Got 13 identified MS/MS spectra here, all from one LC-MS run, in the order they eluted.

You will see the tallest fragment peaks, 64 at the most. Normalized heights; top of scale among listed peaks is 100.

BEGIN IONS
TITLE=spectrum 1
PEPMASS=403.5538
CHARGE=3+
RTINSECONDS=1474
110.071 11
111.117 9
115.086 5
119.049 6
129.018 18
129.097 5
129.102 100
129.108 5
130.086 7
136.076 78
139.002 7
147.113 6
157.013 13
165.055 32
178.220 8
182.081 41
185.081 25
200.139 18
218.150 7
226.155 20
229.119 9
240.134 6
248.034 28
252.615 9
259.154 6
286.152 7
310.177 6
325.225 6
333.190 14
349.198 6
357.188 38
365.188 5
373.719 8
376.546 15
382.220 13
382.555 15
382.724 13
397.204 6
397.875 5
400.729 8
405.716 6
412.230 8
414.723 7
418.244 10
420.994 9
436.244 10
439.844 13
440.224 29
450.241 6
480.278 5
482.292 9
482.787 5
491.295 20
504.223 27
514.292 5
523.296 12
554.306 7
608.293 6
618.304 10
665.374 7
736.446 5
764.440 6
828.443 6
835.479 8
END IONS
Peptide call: REAM[Oxidation]PKVAKY
Est. probability: 99%
Modified residues: oxidation on M4
Error: +1.0 ppm
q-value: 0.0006
Species: Homo sapiens
Neutral mass: 1207.640 Da
Peak annotations:
imm(Y) 136.076
y1+ 182.081
b4++ 252.615
b2+ 286.152
y2+ 310.177
int. PKV 325.225
b3+ 357.188
b6++ 365.188
precursor-CH4SO+++ 382.220
precursor-CH4SO+++ M+1 382.555
precursor-NH3+++ 397.875
b7-H2O++ 405.716
b7++ 414.723
b4-CH4SO+ 440.224
b8++ 450.241
y4+ 480.278
b4+ 504.223
b9++ 514.292
b6-CH4SO+ 665.374
b7-CH4SO+ 764.440
b7+ 828.443
b8-CH4SO+ 835.479

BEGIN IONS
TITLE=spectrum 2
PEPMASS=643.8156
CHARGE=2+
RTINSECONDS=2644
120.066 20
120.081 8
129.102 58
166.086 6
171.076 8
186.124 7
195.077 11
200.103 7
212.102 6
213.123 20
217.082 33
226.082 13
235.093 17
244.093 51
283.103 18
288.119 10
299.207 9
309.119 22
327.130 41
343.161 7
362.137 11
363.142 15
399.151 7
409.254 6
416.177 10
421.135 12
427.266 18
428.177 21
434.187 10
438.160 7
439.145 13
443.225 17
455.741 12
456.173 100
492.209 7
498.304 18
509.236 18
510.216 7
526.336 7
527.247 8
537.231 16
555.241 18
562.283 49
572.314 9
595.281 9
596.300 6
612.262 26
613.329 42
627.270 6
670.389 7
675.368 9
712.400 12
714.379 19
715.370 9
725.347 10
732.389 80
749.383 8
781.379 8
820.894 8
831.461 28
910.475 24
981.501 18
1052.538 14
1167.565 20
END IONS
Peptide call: [Gln->pyro-Glu]-QTNEVGLKQADT
Est. probability: 99%
Modified residues: cyclisation to pyroglutamate on the N-terminus
Error: +1.3 ppm
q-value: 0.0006
Species: Homo sapiens
Neutral mass: 1285.617 Da
Peak annotations:
y1+ 120.066
b2-H2O+ 195.077
int. QA 200.103
y2-H2O+ 217.082
int. NE-H2O 226.082
y2+ 235.093
int. NE 244.093
y3-H2O+ 288.119
int. GLK 299.207
b3-H2O+ 309.119
b3+ 327.130
int. NEV 343.161
y4-H2O+ 416.177
int. GLKQ 427.266
a4+ 428.177
y4+ 434.187
b4-H2O+ 438.160
b4-NH3+ 439.145
int. KQAD 443.225
b4+ 456.173
a5+ 527.247
b5-H2O+ 537.231
b5+ 555.241
y5+ 562.283
b6+ 612.262
y6+ 675.368
y7-H2O+ 714.379
b7+ 725.347
y7+ 732.389
y8+ 831.461
b9+ 981.501
b10+ 1052.538
b11+ 1167.565

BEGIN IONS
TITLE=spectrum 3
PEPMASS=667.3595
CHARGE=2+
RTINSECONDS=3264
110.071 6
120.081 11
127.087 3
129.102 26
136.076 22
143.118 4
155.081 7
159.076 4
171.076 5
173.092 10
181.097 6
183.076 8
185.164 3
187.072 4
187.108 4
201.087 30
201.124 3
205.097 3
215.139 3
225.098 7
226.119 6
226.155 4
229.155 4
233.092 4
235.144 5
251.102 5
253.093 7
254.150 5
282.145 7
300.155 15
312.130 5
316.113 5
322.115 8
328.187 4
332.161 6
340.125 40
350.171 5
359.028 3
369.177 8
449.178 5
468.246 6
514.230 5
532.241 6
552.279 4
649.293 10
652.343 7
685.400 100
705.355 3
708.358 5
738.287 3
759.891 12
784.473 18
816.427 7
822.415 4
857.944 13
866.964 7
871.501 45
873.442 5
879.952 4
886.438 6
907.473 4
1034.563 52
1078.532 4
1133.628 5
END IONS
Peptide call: EAVYSVPGRGTVV
Est. probability: 90%
Modified residues: none
Error: +0.5 ppm
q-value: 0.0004
Species: Homo sapiens
Neutral mass: 1332.704 Da
Peak annotations:
int. PG-CO 127.087
imm(Y) 136.076
int. PG 155.081
int. GT 159.076
a2+ 173.092
b2-H2O+ 183.076
int. SV 187.108
b2+ 201.087
int. TV 201.124
int. YS-H2O 233.092
int. YS 251.102
int. VPG 254.150
b3-H2O+ 282.145
b3+ 300.155
int. VYS-H2O 332.161
int. VYS 350.171
b5-H2O+ 532.241
y7+ 685.400
y8+ 784.473
y9+ 871.501
y10+ 1034.563
y11+ 1133.628

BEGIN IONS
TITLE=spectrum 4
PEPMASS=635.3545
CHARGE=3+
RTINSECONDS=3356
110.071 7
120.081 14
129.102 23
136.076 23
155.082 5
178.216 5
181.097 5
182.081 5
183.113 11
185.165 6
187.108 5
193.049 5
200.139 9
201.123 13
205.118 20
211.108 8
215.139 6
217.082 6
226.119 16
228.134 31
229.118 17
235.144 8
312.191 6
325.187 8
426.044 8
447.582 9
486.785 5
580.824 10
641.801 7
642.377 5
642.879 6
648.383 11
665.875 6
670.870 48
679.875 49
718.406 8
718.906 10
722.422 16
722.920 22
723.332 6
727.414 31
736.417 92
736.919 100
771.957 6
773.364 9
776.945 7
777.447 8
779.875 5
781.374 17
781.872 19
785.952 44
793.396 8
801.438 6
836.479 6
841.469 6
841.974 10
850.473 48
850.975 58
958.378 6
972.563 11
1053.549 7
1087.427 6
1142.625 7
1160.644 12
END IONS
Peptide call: YTRKVPQVSTPTLVEVS
Est. probability: 90%
Modified residues: none
Error: +0.1 ppm
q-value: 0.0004
Species: Bos taurus
Neutral mass: 1903.042 Da
Peak annotations:
imm(Y) 136.076
y2-H2O+ 187.108
int. QV-CO 200.139
int. VE-CO 201.123
y2+ 205.118
int. VE-H2O 211.108
int. TL 215.139
int. PQ 226.119
int. QV 228.134
int. VE 229.118
int. PTL 312.191
int. VPQ 325.187
b8++ 486.785
b10++ 580.824
b5+ 648.383
b12-H2O++ 670.870
b12++ 679.875
b13++ 736.417
b13++ M+1 736.919
b14-H2O++ 776.945
b14-H2O++ M+1 777.447
b14++ 785.952
b15-H2O++ 841.469
b15-H2O++ M+1 841.974
b15++ 850.473
b15++ M+1 850.975
b8+ 972.563
b10-H2O+ 1142.625
b10+ 1160.644

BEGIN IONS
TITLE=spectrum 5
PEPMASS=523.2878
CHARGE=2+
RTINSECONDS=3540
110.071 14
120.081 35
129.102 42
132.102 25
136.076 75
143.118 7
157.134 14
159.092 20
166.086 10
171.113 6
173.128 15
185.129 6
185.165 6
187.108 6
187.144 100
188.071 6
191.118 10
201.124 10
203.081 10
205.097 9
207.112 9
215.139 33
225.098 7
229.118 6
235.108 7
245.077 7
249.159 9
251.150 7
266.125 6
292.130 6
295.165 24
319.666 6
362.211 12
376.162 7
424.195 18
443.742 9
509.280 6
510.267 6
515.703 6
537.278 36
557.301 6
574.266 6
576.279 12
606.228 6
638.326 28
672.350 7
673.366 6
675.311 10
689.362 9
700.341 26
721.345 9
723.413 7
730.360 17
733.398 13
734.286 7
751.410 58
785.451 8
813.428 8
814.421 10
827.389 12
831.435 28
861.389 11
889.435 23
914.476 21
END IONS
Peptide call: TLASHQLYI
Est. probability: 99%
Modified residues: none
Error: +0.6 ppm
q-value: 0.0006
Species: Homo sapiens
Neutral mass: 1044.561 Da
Peak annotations:
imm(H) 110.071
y1+ 132.102
imm(Y) 136.076
int. LA-CO 157.134
int. LA 185.129
a2+ 187.144
b2+ 215.139
int. SH 225.098
int. HQ 266.125
y2+ 295.165
b6++ 319.666
int. ASHQ 424.195
b5+ 510.267
b6+ 638.326
y5+ 673.366
a7+ 723.413
b7-H2O+ 733.398
b7+ 751.410
y7-H2O+ 813.428
y7+ 831.435
b8+ 914.476

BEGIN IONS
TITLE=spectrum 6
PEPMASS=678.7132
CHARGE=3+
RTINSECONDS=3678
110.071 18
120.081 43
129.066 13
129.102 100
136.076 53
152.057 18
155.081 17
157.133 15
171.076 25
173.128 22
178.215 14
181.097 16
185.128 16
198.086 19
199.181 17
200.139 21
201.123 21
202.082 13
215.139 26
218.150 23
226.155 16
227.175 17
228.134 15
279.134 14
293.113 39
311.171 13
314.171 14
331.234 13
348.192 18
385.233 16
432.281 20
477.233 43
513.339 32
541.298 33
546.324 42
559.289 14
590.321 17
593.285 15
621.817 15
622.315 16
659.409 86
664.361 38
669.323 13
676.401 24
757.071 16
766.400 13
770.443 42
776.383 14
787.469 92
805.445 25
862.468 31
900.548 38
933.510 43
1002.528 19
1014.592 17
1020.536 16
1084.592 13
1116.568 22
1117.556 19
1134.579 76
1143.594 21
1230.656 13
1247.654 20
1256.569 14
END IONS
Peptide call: KIGTIYEGASNIQLNTIAK
Est. probability: 99%
Modified residues: none
Error: +1.0 ppm
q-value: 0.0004
Species: Homo sapiens
Neutral mass: 2033.118 Da
Peak annotations:
int. GA 129.066
y1-H2O+ 129.102
imm(Y) 136.076
int. IA-CO 157.133
int. IA 185.128
y2-H2O+ 200.139
y2-NH3+ 201.123
int. SN 202.082
int. TI 215.139
y2+ 218.150
int. NI 228.134
int. YE 293.113
y3+ 331.234
y7-H2O++ 385.233
y4+ 432.281
b5+ 513.339
y5+ 546.324
y6+ 659.409
b6+ 676.401
y7-NH3+ 770.443
y7+ 787.469
b7+ 805.445
b8+ 862.468
y8+ 900.548
b9+ 933.510
b10-H2O+ 1002.528
y9+ 1014.592
b10+ 1020.536
y10-NH3+ 1084.592
b11-H2O+ 1116.568
b11-NH3+ 1117.556
b11+ 1134.579
b12+ 1247.654

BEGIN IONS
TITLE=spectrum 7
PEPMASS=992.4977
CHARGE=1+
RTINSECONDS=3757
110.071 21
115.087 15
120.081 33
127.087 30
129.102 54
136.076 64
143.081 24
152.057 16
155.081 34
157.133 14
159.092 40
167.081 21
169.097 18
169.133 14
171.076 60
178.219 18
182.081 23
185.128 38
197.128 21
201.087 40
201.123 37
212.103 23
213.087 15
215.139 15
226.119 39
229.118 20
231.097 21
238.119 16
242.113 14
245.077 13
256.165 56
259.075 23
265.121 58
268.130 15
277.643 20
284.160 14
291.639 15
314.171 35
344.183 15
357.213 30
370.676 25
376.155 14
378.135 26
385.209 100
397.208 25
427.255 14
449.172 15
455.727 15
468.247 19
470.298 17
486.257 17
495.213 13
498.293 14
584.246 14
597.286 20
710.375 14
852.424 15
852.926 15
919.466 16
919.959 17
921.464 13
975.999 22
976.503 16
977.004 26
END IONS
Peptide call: ALAEITEM[Oxidation]V
Est. probability: 99%
Modified residues: oxidation on M8
Error: +0.8 ppm
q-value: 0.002
Species: Homo sapiens
Neutral mass: 991.490 Da
Peak annotations:
a2+ 157.133
b2+ 185.128
y2-CH4SO+ 201.123
b3+ 256.165
y2+ 265.121
int. LAE 314.171
int. EIT 344.183
a4+ 357.213
y3-H2O+ 376.155
int. TEM[Oxidation] 378.135
b4+ 385.209
int. LAEI 427.255
a5+ 470.298
y4+ 495.213
b5+ 498.293
b7-H2O+ 710.375
y8+ 921.464

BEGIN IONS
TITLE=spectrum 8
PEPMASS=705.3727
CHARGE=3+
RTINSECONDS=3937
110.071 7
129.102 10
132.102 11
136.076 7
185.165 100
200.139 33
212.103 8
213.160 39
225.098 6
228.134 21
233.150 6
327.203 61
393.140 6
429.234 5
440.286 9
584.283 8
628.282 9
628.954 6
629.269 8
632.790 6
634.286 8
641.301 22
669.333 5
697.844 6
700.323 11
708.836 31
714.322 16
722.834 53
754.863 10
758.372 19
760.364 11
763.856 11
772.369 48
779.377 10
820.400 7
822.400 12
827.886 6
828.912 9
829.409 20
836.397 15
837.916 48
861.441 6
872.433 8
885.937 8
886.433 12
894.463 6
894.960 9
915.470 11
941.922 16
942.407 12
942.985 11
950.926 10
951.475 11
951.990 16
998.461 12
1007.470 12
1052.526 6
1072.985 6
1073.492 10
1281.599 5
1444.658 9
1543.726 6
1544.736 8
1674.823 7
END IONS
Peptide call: VINLPNNNTKFVHDNYVI
Est. probability: 90%
Modified residues: none
Error: +0.3 ppm
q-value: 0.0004
Species: Homo sapiens
Neutral mass: 2113.096 Da
Peak annotations:
imm(H) 110.071
y1+ 132.102
imm(Y) 136.076
a2+ 185.165
b2+ 213.160
b3+ 327.203
int. DNY 393.140
b4+ 440.286
int. PNNNTK 669.333
y6+ 760.364
y14-H2O++ 828.912
y14-NH3++ 829.409
y14++ 837.916
y15-NH3++ 885.937
y15-NH3++ M+1 886.433
y15++ 894.463
y15++ M+1 894.960
y16++ 951.475
y14+ 1674.823

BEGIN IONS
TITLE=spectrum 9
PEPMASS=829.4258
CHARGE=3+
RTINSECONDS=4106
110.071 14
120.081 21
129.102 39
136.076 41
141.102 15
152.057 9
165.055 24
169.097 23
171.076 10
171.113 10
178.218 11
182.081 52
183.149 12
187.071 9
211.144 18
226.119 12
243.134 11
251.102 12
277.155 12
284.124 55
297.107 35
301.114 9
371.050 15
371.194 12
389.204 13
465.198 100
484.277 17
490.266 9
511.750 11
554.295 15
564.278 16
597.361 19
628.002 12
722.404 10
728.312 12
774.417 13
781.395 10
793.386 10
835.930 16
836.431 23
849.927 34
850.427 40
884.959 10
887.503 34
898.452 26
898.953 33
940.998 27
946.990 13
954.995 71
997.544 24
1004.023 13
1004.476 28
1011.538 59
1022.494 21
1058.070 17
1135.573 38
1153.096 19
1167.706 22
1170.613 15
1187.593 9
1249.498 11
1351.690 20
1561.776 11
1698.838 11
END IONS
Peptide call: IGENVDEKHLPTLDHPIIPADY
Est. probability: 90%
Modified residues: none
Error: +2.7 ppm
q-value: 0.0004
Species: Homo sapiens
Neutral mass: 2485.256 Da
Peak annotations:
imm(H) 110.071
imm(Y) 136.076
int. PA-CO 141.102
int. PA 169.097
b2+ 171.113
y1+ 182.081
int. LP-CO 183.149
int. GE 187.071
int. LP 211.144
int. PAD 284.124
y2+ 297.107
int. GEN 301.114
y4+ 465.198
b9++ 511.750
int. PTLDH 564.278
b14++ 781.395
b15++ 849.927
b15++ M+1 850.427
b16++ 898.452
b16++ M+1 898.953
b17++ 954.995
b9-H2O+ 1004.476
b18++ 1011.538
b9+ 1022.494
b10+ 1135.573
b21++ 1153.096
y12+ 1351.690
b14+ 1561.776
b15+ 1698.838

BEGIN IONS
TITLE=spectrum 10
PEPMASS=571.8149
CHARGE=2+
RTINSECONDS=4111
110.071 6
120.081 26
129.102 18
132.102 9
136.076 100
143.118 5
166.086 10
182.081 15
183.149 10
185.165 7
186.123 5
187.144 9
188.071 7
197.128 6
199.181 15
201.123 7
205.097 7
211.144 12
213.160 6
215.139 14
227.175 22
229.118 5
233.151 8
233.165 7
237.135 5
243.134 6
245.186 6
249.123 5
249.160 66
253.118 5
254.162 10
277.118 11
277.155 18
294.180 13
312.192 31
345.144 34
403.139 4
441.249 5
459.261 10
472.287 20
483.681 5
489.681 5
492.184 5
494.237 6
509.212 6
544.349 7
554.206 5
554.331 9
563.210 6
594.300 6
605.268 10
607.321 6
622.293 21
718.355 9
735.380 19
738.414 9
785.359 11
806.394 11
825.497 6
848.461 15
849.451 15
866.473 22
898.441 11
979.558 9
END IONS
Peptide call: YLQDQHLLL
Est. probability: 99%
Modified residues: none
Error: +1.8 ppm
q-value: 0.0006
Species: Homo sapiens
Neutral mass: 1141.615 Da
Peak annotations:
imm(H) 110.071
y1+ 132.102
imm(Y) 136.076
y2-H2O+ 227.175
y2+ 245.186
a2+ 249.160
b2+ 277.155
int. DQHL 494.237
int. QDQH 509.212
y6+ 738.414
b6+ 785.359
y7-H2O+ 848.461
y7-NH3+ 849.451
y7+ 866.473
b7+ 898.441
y8+ 979.558

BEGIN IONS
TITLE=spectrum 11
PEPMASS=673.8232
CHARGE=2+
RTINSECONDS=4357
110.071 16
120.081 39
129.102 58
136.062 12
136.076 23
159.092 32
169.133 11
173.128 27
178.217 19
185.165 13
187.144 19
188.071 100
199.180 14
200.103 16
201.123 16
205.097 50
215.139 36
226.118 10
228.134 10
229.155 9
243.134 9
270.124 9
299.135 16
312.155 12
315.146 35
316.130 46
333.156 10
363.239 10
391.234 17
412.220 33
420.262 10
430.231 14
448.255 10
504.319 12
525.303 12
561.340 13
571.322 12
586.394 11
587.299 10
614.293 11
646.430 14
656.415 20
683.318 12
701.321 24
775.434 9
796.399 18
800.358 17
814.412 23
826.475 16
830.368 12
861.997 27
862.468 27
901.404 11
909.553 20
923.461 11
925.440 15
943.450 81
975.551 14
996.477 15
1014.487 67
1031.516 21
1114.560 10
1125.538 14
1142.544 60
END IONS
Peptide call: LTFDHSLEAQW
Est. probability: 99%
Modified residues: none
Error: +1.2 ppm
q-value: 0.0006
Species: Homo sapiens
Neutral mass: 1345.632 Da
Peak annotations:
imm(H) 110.071
imm(F) 120.081
imm(W) 159.092
int. SL-CO 173.128
a2+ 187.144
int. AQ 200.103
int. SL 201.123
y1+ 205.097
b2+ 215.139
int. LE 243.134
y2-H2O+ 315.146
y2-NH3+ 316.130
y2+ 333.156
b5+ 614.293
b6-H2O+ 683.318
b6+ 701.321
b7-H2O+ 796.399
b7+ 814.412
b8-H2O+ 925.440
b8+ 943.450
b9-H2O+ 996.477
b9+ 1014.487
b10+ 1142.544

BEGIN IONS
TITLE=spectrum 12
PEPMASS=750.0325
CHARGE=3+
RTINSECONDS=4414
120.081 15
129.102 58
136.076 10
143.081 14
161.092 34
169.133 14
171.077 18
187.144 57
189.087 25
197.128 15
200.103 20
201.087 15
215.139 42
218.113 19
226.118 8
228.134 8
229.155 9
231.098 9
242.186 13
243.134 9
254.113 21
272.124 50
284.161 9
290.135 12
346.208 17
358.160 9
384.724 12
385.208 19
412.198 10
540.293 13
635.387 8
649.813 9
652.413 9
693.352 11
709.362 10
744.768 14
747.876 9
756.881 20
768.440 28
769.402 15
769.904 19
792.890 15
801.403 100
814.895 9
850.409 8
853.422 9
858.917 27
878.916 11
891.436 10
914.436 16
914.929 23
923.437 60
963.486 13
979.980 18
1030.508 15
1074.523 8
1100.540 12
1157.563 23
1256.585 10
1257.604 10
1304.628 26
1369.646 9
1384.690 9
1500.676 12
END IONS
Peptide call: TSTIEDPSIFGHVEEM[Oxidation]LKQA
Est. probability: 99%
Modified residues: oxidation on M16
Error: +1.2 ppm
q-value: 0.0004
Species: Homo sapiens
Neutral mass: 2247.076 Da
Peak annotations:
imm(F) 120.081
a2+ 161.092
b2-H2O+ 171.077
int. TI-CO 187.144
b2+ 189.087
int. TI-H2O 197.128
y2-H2O+ 200.103
y2-NH3+ 201.087
int. TI 215.139
y2+ 218.113
int. LK 242.186
int. IE 243.134
b3-H2O+ 272.124
b3+ 290.135
y3+ 346.208
int. IED 358.160
b4-H2O+ 385.208
y12++ 709.362
y14-CH4SO++ 769.402
y14-CH4SO++ M+1 769.904
y14-NH3++ 792.890
y14++ 801.403
y15-NH3++ 850.409
y15++ 858.917
y16-CH4SO++ 891.436
y16-H2O++ 914.436
y16-NH3++ 914.929
y16++ 923.437
y8+ 963.486
y17++ 979.980
y18++ 1030.508
y9+ 1100.540
y10+ 1157.563
y11+ 1304.628

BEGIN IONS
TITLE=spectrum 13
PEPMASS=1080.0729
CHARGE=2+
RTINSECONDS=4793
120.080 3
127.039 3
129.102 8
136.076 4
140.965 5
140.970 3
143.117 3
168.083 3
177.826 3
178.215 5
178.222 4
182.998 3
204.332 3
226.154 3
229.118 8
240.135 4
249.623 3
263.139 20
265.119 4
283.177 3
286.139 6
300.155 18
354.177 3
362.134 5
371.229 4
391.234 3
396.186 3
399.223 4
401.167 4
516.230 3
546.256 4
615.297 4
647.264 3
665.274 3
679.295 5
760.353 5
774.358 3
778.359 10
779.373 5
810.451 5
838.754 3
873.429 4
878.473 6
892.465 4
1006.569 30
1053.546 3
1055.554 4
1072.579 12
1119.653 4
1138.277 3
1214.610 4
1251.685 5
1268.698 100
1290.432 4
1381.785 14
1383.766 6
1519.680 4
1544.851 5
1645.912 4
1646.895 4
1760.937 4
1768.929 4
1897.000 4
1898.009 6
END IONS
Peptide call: LDAVDTYIPVPARDLEKPF
Est. probability: 99%
Modified residues: none
Error: +0.1 ppm
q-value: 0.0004
Species: Homo sapiens
Neutral mass: 2158.131 Da
Peak annotations:
imm(F) 120.080
imm(Y) 136.076
int. KP 226.154
b2+ 229.118
y2+ 263.139
int. TY 265.119
int. DAV 286.139
b3+ 300.155
a4+ 371.229
y3+ 391.234
b4+ 399.223
int. DAVD 401.167
b6+ 615.297
b7-H2O+ 760.353
b7+ 778.359
b8-H2O+ 873.429
y9-NH3+ 1055.554
y9+ 1072.579
y11-NH3+ 1251.685
y11+ 1268.698
y12+ 1381.785
y13+ 1544.851
y15+ 1760.937
b17+ 1897.000
b17+ M+1 1898.009

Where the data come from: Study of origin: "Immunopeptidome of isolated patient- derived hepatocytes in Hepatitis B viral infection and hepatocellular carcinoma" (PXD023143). Sample source (organism): Homo sapiens. These are peptides measured without any protease digest. The instrument in this experiment was Orbitrap Fusion Lumos; ions were fragmented by HCD.